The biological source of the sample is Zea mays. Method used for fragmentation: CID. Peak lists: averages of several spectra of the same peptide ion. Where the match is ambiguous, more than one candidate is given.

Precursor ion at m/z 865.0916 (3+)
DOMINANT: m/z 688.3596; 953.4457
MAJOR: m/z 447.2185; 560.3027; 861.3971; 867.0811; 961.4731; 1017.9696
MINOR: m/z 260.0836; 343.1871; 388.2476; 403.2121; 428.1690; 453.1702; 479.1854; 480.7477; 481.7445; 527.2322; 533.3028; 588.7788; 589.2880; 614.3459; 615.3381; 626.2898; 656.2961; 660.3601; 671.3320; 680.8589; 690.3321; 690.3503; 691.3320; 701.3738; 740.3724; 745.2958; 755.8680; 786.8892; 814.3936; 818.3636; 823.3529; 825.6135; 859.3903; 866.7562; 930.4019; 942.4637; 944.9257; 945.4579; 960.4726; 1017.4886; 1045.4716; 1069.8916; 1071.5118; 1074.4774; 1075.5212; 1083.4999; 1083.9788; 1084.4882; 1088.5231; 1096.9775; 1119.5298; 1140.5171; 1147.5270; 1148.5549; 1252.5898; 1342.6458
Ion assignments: 388.2476 (y4) | 428.1690 (internal PGSGE) | 447.2185 (b4) | 480.7477 (y9 2+) | 527.2322 (internal PGSGEV) | 560.3027 (b5) | 614.3459 (y6) | 626.2898 (y11 2+) | 660.3601 (a6) | 671.3320 (b6-NH3) | 688.3596 (b6) | 690.3321 (y12 2+) | 701.3738 (y7) | 859.3903 (parent-NH3 3+) | 861.3971 (y8) | 942.4637 (y9-H2O) | 944.9257 (y18-NH3 2+) | 953.4457 (y18 2+) | 960.4726 (y9) | 1017.4886 (y19 2+) | 1071.5118 (y10-NH3) | 1088.5231 (y10) | 1147.5270 (y21 2+) | 1252.5898 (y23-H2O 2+) | 1342.6458 (b13)
Assignment: AEVFLQPGSGEVQYQVC(+57.02)SPEALGK (confident)
Mods: carbamidomethylation on C17; Elemental formula: C114H177N29O38S; Calculated mass: 2592.2530 Da; Backbone bonds with an ion: 12 of 23